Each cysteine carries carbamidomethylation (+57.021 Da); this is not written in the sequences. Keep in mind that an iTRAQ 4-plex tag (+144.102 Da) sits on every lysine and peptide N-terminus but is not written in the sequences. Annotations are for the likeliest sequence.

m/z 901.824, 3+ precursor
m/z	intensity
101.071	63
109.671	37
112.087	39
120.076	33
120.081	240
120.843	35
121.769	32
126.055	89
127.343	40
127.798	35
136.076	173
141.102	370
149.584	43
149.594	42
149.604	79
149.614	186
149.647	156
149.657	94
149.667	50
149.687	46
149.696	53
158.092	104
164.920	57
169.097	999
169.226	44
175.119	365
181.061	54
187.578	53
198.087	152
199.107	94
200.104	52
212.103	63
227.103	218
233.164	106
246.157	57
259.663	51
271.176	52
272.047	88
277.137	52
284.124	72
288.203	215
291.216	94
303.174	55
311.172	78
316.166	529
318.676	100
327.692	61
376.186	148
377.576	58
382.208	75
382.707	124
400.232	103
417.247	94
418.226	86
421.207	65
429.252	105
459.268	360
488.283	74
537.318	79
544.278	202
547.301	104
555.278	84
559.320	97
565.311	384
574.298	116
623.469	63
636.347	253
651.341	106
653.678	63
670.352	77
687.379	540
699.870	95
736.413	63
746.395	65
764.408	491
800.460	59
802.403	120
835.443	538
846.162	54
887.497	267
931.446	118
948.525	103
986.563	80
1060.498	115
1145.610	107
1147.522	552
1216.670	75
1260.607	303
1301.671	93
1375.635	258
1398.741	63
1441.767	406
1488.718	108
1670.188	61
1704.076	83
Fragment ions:
| m/z | ion |
|---|---|
| 687.379 | y6 |
| 835.443 | b7 |
| 764.408 | b6 |
| 1441.767 | y13 |
| 565.311 | b4 |
| 175.119 | y1 |
| 459.268 | y4 |
| 887.497 | y8 |
| 636.347 | b5 |
| 120.081 | immonium F |
| 288.203 | y2 |
| 574.298 | y5 |
| 1145.610 | b10-H2O |
| 158.092 | y1-NH3 |
| 547.301 | b4-H2O |
| 400.232 | b3-H2O |
| 948.525 | b8 |
| 555.278 | PETQV internal |
| 986.563 | y9 |
| 537.318 | a4 |
| 670.352 | y6-NH3 |
| 746.395 | b6-H2O |
| 101.071 | immonium Q |
| 736.413 | a6 |
| 800.460 | y7 |
| 246.157 | b1 |
| 271.176 | y2-NH3 |
| 112.087 | immonium R-NH3 |
Best candidate: TATFAQALQSVPETQVSILDNGLR - almost certain, 99%
Modified residues: only the fixed ones; Formula: C115[13C]3H195N32[15N]O39; Matched intensity: 40%; Cleavages seen: 15 of 23; Measured neutral mass: 2702.450 Da; Order taken from the database: A2-F4, Q9-V11, P12-Q15, N21-G22

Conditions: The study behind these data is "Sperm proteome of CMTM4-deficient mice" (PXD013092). The material is from Mus musculus. Conditions of this sample: material: sperm; itraq mix: Cmtm4 knockout and wild type. The digesting enzyme was trypsin. Run on Q Exactive.